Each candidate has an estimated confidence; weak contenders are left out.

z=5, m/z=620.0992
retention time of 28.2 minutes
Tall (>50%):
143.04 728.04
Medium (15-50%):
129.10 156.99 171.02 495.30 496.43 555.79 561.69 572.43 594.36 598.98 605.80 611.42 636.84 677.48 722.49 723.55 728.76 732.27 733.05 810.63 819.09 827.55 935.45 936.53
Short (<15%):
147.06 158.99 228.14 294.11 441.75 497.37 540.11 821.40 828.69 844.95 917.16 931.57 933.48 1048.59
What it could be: {"AVQNSSRHDGKEVDEGDSHLNVQVSNFK": "90%"}
Theoretical neutral mass: 3095.4657 Da
Matched intensity: 40%
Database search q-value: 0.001
Protein: Metadherin (Mtdh, F6ZQL0)
Protein positions: 79-106
Species: Mus musculus
Precursor neutral mass: 3095.460 Da
Stretches of unproven order: A1-V2, N4-V13, D14-D17, S18-H19, S25-N26
Peak labels:
- a2, 143.04
- y11++, 636.84
- b2, 171.02
- y6, 722.49
- y4, 495.30
- y1-H2O, 129.10
- y5, 594.36
- y8, 935.45
- y1, 147.06
- y25+++, 933.48
- y7, 821.40
- y2, 294.11
- y15++, 844.95
- y9, 1048.59

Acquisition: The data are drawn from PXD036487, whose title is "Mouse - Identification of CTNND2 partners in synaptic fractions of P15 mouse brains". Sample: Mus musculus. Conditions of this sample: strain: Swiss; material: brain synaptic membrane fraction; time: postnatal day 15. The proteins were cleaved with trypsin. The measurements used Orbitrap Fusion as the mass spectrometer and HCD for fragmentation. Low-resolution MS/MS; allow 0.5 m/z on fragment masses.